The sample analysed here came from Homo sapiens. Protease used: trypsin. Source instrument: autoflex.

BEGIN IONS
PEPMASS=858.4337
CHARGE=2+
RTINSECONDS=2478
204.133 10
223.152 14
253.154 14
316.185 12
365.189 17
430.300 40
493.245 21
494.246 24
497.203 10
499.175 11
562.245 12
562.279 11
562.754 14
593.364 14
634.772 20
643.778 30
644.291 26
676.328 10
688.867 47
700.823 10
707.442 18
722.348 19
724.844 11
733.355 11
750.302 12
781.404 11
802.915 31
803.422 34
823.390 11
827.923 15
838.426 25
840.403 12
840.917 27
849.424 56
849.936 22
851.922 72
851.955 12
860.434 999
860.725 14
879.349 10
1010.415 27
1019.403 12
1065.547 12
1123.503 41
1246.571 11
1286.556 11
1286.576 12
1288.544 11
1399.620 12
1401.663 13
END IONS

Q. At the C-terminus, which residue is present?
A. Lysine (K)

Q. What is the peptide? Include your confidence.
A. HLNQGTDEDIYLLGK - confident, 99%

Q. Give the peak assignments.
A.
mz,ion
849.424,prec-18^2
1123.503,b(10)
430.300,y(4)
643.778,b(11)^2
1010.415,b(9)
849.936,prec-17^2
493.245,b(4)
634.772,b(11)-18^2
365.189,b(3)
593.364,y(5)
223.152,a(2)
1399.620,b(12)
562.245,b(10)^2
1065.547,y(9)
733.355,y(13)^2
724.844,y(13)-17^2
781.404,y(14)-17^2
1286.556,b(11)
204.133,y(2)
676.328,y(12)^2
497.203,b(9)-17^2

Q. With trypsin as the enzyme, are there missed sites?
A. Zero.

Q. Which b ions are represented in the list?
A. b3, b4, b9, b10, b11 and b12.

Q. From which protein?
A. Beta-galactoside alpha-2,6-sialyltransferase 1 (ST6GAL1, P15907), residues 381 to 395.

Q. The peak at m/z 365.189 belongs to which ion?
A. m/z 365.189 corresponds to b(3), i.e. the first 3 residues (HLN), charge 1+.